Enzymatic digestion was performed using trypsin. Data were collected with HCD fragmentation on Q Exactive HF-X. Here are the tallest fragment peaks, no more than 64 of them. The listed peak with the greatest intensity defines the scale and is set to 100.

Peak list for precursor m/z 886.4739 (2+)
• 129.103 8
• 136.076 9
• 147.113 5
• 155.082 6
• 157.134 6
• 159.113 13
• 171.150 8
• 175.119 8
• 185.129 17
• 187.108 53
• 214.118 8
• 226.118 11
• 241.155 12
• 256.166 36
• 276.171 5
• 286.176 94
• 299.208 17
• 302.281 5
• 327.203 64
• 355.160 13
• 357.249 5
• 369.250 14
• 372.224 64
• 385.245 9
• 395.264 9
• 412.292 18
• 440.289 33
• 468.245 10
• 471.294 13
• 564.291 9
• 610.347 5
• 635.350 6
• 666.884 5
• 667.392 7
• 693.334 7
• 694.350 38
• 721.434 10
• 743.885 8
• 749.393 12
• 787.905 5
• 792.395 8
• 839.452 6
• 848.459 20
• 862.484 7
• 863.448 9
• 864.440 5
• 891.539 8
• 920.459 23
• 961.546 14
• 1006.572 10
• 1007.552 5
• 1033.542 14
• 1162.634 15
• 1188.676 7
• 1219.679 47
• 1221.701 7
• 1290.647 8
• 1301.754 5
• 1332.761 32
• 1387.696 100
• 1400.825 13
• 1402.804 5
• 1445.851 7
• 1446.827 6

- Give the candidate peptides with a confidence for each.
  - SVVVPGAELGAVEFGGQR (confidence 99%)

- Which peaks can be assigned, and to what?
  159.11 a2; 175.12 y1; 187.11 b2; 226.12 PGA internal; 286.18 b3; 355.16 PGAE internal; 357.25 a4; 385.25 b4; 395.26 VVVP internal; 468.25 PGAEL internal; 564.29 y5; 610.35 b7; 693.33 y6; 694.35 y14 2+; 743.89 y15 2+; 792.40 y7; 920.46 y9; 1033.54 y10; 1290.65 y13; 1387.70 y14

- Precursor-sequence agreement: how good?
  Expected m/z 886.4705; deviation +3.8 ppm.

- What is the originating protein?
  Arrestin-like N-terminal domain-containing protein (Esi_0309_0041, D7FWP6), residues 274 to 291.

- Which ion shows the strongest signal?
  Assignment for m/z 1387.696: y14, i.e. the last 14 residues (PGAELGAVEFGGQR), charge 1+.